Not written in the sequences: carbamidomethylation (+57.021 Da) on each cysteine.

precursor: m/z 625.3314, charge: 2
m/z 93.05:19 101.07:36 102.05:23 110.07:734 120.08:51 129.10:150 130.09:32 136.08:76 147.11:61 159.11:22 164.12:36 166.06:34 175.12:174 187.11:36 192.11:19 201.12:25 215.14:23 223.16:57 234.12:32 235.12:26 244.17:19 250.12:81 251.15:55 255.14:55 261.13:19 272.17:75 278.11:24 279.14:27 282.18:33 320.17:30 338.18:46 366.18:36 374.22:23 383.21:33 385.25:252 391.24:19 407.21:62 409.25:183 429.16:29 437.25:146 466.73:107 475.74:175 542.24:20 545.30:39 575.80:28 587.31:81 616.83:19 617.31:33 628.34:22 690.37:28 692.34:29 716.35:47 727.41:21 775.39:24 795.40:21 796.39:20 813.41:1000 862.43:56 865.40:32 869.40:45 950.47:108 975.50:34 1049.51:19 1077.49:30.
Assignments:
- 102.05: E immonium
- 110.07: H immonium
- 159.11: a2
- 175.12: y1
- 187.11: b2
- 201.12: int(SI)
- 223.16: int(IH-CO)
- 235.12: int(HP)
- 251.15: int(IH)
- 255.14: y2-NH3
- 272.17: y2
- 282.18: b3-H2O
- 320.17: int(SIH-H2O)
- 338.18: int(SIH)
- 385.25: y3
- 407.21: y7++
- 409.25: a4
- 429.16: int(PESD)
- 437.25: b4
- 466.73: y8-H2O++
- 475.74: y8++
- 542.24: int(PESDL)
- 575.80: y10++
- 587.31: y5
- 716.35: y6
- 795.40: y7-H2O
- 796.39: y7-NH3
- 813.41: y7
- 865.40: b8
- 950.47: y8
Interpretation: VSIHPESDLPR [almost certain, 99%]
Molecular formula: C54H88N16O18
Calculated mass: 1248.6463 Da
Cleavages seen: 9 of 10
Source protein: Cell adhesion molecule 3 isoform X1 (cadm3, A0AC58H5F7)
Taxon: Danio rerio
Observed mass: 1248.648 Da
Residues the ladder does not order: S7-D8

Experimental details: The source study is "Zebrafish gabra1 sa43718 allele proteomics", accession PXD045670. The sample under study is from Danio rerio. The sample: material: whole brain homogenate. Digest: trypsin. Mass spectrometer: Q Exactive.